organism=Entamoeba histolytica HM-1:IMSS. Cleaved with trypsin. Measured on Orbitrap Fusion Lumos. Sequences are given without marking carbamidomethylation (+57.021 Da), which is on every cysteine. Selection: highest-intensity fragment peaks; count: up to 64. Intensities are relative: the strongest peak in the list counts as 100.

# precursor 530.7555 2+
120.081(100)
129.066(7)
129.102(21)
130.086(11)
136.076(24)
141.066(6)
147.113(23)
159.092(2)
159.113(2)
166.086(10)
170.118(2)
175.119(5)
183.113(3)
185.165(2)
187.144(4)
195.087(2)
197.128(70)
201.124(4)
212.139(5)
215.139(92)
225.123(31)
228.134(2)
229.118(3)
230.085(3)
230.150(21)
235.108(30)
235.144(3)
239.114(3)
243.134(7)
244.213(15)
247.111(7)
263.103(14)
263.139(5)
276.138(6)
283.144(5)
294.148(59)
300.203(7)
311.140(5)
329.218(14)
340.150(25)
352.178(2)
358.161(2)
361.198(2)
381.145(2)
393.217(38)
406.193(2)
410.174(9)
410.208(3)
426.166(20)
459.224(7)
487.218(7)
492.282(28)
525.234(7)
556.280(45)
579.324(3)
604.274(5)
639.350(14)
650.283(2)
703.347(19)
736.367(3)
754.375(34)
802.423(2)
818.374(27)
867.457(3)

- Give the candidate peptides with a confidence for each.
  ELDFYVM(+15.99)K, 99%

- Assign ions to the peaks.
  y1 (147.113); y2 (294.148); y3 (393.217); y4 (556.280); y5 (703.347); y5²⁺ (352.178); y6 (818.374); b2 (243.134); b3 (358.161); y1-H2O (129.102); y1-NH3 (130.086); y2-CH4SO (230.150); y2-H2O (276.138); y3-CH4SO (329.218); y4-CH4SO (492.282); y5-CH4SO (639.350); y6-CH4SO (754.375); y7-CH4SO (867.457); b2-H2O (225.123); b3-H2O (340.150); b4-H2O (487.218); b5-H2O (650.283); a2 (215.139); internal LD-CO (201.124); internal LD (229.118); internal DF-CO (235.108); internal YV-CO (235.144); internal VM(+15.99) (247.111); internal DF (263.103); internal YV (263.139); internal FY-CO (283.144); internal FY (311.140); internal YVM(+15.99) (410.174); internal FYV (410.208); internal DFY (426.166); internal DFYV (525.234); imm(F) (120.081); imm(Y) (136.076)